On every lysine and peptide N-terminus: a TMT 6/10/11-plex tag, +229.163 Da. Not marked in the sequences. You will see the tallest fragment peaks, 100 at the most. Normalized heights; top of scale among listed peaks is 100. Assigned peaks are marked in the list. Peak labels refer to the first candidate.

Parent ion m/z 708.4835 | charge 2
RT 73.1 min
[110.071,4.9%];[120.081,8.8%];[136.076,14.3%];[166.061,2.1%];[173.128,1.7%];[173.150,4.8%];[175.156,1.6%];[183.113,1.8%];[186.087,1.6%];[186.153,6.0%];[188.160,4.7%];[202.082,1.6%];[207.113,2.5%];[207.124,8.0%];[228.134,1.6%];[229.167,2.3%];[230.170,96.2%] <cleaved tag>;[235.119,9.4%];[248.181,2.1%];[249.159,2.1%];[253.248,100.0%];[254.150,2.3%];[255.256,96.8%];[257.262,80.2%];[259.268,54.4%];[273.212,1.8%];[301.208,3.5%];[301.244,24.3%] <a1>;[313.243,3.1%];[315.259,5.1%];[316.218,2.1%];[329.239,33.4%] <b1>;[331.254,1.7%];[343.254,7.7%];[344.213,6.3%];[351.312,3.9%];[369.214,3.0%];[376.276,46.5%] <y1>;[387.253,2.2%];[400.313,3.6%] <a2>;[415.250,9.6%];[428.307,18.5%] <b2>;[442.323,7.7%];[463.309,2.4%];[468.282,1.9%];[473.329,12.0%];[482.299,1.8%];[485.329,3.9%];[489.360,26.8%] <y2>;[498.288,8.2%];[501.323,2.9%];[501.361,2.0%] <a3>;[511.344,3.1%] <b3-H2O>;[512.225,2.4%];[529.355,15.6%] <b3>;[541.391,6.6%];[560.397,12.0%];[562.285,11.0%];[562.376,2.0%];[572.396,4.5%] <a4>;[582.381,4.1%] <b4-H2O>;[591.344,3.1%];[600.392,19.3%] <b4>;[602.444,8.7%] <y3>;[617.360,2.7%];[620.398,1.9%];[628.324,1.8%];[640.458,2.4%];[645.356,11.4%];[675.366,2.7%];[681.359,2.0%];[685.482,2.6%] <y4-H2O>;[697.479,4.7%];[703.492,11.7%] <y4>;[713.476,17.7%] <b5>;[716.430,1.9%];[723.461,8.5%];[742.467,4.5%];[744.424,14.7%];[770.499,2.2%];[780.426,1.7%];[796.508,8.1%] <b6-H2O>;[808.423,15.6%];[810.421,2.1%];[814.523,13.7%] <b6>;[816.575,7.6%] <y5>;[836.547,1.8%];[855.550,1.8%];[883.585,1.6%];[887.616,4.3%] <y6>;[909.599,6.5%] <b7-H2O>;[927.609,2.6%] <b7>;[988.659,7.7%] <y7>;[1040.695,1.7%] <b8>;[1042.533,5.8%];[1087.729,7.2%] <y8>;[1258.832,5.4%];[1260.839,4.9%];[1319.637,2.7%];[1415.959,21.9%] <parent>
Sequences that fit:
1. VVTALTLLK (prob. 0.99)
Calculated mass: 1414.9529 Da | Error: -0.3 ppm | Bond coverage: 8 of 8 | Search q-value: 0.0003 | Neutral mass: 1414.952 Da | Order taken from the database: none

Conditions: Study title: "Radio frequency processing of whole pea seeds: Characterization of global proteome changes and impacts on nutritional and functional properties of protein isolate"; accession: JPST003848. The sample was prepared from Lathyrus oleraceus subsp. oleraceus. Proteolysis: trypsin. The instrument used was Q Exactive.